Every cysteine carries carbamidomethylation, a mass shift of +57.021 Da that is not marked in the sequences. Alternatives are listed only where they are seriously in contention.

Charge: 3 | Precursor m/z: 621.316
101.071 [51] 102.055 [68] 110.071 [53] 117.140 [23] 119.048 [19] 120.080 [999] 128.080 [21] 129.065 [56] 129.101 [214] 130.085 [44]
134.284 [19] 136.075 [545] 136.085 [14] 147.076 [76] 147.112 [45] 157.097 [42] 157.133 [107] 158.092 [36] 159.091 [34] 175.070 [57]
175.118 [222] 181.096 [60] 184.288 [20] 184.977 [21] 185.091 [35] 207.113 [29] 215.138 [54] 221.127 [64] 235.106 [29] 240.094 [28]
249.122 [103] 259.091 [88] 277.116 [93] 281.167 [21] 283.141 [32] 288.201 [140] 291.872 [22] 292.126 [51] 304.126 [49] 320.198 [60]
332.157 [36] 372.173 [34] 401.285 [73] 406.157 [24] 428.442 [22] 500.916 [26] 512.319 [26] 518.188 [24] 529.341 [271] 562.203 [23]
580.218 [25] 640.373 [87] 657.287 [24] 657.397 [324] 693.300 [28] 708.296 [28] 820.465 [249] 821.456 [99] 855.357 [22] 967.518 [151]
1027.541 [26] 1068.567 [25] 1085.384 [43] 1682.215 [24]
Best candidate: SSFEELTTFYQQILR
Assignment confidence: 99%
Molecular formula: C85H128N20O27 | Calculated monoisotopic mass: 1860.9258 Da | Bond coverage: 11 of 14 | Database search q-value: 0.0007
Matched peaks:
101.071 [51] [imm Q] 102.055 [68] [imm E] 110.071 [53] [unknown] 117.140 [23] [unknown] 119.048 [19] [unknown] 120.080 [999] [imm F] 128.080 [21] [unknown] 129.065 [56] [unknown] 129.101 [214] [unknown] 130.085 [44] [unknown]
134.284 [19] [unknown] 136.075 [545] [imm Y] 136.085 [14] [unknown] 147.076 [76] [a2] 147.112 [45] [unknown] 157.097 [42] [unknown] 157.133 [107] [unknown] 158.092 [36] [y1-NH3] 159.091 [34] [unknown] 175.070 [57] [b2]
175.118 [222] [y1] 181.096 [60] [unknown] 184.288 [20] [unknown] 184.977 [21] [unknown] 185.091 [35] [unknown] 207.113 [29] [internal-SF-CO] 215.138 [54] [internal-LT] 221.127 [64] [internal-TF-CO] 235.106 [29] [internal-SF] 240.094 [28] [unknown]
249.122 [103] [internal-TF] 259.091 [88] [internal-EE] 277.116 [93] [internal-FE] 281.167 [21] [unknown] 283.141 [32] [unknown] 288.201 [140] [y2] 291.872 [22] [unknown] 292.126 [51] [internal-YQ] 304.126 [49] [b3-H2O] 320.198 [60] [unknown]
332.157 [36] [unknown] 372.173 [34] [internal-EEL] 401.285 [73] [y3] 406.157 [24] [internal-FEE] 428.442 [22] [unknown] 500.916 [26] [unknown] 512.319 [26] [y4-NH3] 518.188 [24] [unknown] 529.341 [271] [y4] 562.203 [23] [b5-H2O]
580.218 [25] [b5] 640.373 [87] [y5-NH3] 657.287 [24] [unknown] 657.397 [324] [y5] 693.300 [28] [b6] 708.296 [28] [unknown] 820.465 [249] [y6] 821.456 [99] [unknown] 855.357 [22] [unknown] 967.518 [151] [y7]
1027.541 [26] [unknown] 1068.567 [25] [y8] 1085.384 [43] [unknown] 1682.215 [24] [unknown]

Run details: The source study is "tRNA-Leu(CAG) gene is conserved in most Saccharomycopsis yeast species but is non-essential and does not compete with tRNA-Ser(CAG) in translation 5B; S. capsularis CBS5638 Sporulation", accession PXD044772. This one is from Saccharomycopsis capsularis. Sample details: strain: CBS5638; material: cells; treatment: sporulation; time: 24 days; medium: YM agar. Proteins were proteolysed with trypsin. MS used: Q Exactive. Peaks come from MaxQuant's processed lists, in which most multiply charged fragments are given as 1+.